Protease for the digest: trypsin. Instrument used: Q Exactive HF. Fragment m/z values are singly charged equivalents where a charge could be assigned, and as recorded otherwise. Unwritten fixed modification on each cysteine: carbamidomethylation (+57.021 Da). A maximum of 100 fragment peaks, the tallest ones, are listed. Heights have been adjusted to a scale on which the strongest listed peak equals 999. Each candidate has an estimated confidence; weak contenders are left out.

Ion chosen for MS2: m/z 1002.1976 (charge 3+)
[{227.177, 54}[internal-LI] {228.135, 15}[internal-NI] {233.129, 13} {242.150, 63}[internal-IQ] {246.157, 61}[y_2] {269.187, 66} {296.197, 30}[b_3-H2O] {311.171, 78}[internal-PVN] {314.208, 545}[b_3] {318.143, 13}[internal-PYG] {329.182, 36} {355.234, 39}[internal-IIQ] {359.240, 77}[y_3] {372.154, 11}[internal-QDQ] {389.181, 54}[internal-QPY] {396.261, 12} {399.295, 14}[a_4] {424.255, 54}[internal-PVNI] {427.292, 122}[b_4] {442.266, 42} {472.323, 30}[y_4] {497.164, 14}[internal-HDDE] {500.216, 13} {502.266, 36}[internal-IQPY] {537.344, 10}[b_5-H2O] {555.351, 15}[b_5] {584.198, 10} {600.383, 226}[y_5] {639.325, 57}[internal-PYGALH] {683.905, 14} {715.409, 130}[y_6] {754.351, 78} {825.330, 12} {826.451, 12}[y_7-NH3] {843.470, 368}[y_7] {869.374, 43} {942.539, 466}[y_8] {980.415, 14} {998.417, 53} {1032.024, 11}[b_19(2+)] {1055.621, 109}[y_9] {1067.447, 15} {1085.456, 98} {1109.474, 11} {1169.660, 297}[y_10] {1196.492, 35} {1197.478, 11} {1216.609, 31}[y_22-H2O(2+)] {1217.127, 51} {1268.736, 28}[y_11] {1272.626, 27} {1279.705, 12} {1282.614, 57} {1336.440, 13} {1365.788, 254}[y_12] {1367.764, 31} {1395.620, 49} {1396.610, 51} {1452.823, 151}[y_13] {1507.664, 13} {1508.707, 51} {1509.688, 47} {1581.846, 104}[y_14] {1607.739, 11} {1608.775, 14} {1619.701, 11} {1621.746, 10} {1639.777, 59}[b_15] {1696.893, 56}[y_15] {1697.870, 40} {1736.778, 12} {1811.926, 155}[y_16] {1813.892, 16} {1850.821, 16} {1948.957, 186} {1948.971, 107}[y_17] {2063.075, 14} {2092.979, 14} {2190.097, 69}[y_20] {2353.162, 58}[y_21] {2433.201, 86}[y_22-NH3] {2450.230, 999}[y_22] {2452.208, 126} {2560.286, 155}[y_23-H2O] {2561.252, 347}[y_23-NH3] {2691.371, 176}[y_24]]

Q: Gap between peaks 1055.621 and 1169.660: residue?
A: The step is 114.039; asparagine (N) has residue mass 114.043 and matches it.

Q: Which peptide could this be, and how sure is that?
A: SLIIQPYGALHDDESPVNIVQDQIIAR [almost certain, 99%]